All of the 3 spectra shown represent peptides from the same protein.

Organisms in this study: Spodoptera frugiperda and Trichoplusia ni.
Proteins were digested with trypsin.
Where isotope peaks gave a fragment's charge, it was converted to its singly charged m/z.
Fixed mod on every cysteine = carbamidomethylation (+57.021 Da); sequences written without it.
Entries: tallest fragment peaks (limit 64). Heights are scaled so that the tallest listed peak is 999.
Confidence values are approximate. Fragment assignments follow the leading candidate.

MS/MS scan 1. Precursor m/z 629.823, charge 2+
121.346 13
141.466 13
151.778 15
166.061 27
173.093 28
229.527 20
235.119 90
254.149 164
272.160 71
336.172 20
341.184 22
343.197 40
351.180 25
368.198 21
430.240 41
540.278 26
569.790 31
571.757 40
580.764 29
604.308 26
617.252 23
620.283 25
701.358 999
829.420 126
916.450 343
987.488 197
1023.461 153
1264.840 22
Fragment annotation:
* 701.358 = y7
* 916.450 = y9
* 987.488 = y10
* 254.149 = b3-H2O
* 272.160 = b3
* 430.240 = y4
* 343.197 = b4
* 173.093 = b2
* 540.278 = b6-H2O
* 604.308 = y6
* 351.180 = y7^2+
Candidate: ATVASQPSSPASR
Confidence: almost certain
Not ruled out: none

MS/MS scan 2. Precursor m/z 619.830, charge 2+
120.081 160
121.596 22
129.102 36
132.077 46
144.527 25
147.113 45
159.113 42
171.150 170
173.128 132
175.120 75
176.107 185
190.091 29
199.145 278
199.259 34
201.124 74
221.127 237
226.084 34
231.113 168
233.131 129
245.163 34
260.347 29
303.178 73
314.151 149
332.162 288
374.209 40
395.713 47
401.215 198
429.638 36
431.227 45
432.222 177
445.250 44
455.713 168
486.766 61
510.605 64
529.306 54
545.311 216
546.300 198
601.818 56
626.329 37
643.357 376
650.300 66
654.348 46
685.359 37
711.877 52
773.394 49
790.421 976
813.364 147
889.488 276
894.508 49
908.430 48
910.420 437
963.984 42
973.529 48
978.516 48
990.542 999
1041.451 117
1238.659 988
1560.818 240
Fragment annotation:
* 990.542 = y8
* 1238.659 = precursor
* 790.421 = y6
* 643.357 = y5
* 332.162 = b3-H2O
* 889.488 = y7
* 221.127 = a2
* 401.215 = y3
* 546.300 = y9^2+
* 231.113 = b2-H2O
* 120.081 = Imm-F
* 173.128 = internal TV-CO
* 175.120 = y1
* 201.124 = internal TV
* 486.766 = y8-H2O^2+
* 529.306 = y4
* 773.394 = y6-NH3
* 973.529 = y8-NH3
* 395.713 = y6^2+
* 431.227 = b4-H2O
* 445.250 = y7^2+
* 626.329 = y5-NH3
Candidate: FTTVFNKPER
Confidence: almost certain
Not ruled out: none

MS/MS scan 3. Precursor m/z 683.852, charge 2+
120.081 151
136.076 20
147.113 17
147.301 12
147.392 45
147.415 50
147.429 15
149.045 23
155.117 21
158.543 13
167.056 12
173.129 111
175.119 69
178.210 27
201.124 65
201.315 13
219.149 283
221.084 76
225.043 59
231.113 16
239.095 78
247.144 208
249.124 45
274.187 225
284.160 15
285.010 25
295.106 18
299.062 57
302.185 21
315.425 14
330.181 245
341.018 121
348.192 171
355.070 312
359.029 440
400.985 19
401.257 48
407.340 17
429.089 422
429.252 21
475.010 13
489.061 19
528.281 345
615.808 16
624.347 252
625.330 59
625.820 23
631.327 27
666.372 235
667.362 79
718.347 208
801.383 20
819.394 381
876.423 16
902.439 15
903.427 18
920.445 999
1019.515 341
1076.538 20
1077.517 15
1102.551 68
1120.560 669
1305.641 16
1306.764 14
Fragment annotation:
* 920.445 = y8
* 1120.560 = y10
* 819.394 = y7
* 1019.515 = y9
* 219.149 = a2
* 330.181 = b3-H2O
* 274.187 = y2
* 718.347 = y6
* 247.144 = b2
* 348.192 = b3
* 120.081 = Imm-F
* 173.129 = internal TV-CO
* 175.119 = y1
* 1102.551 = y10-H2O
* 201.124 = internal TV
* 249.124 = internal FT
* 429.252 = b4-H2O
* 801.383 = y7-H2O
* 231.113 = internal FT-H2O
* 902.439 = y8-H2O
Candidate: VFTVTTSQNDVR
Confidence: almost certain
Not ruled out: none

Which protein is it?
Uncharacterized protein C19orf47 (LOC113496672, A0A7E5VU20, Trichoplusia ni).

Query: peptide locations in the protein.
ATVASQPSSPASR (104-116), VFTVTTSQNDVR (233-244), FTTVFNKPER (301-310).

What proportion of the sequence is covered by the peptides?
Coverage: 35 of 346 residues, 10%.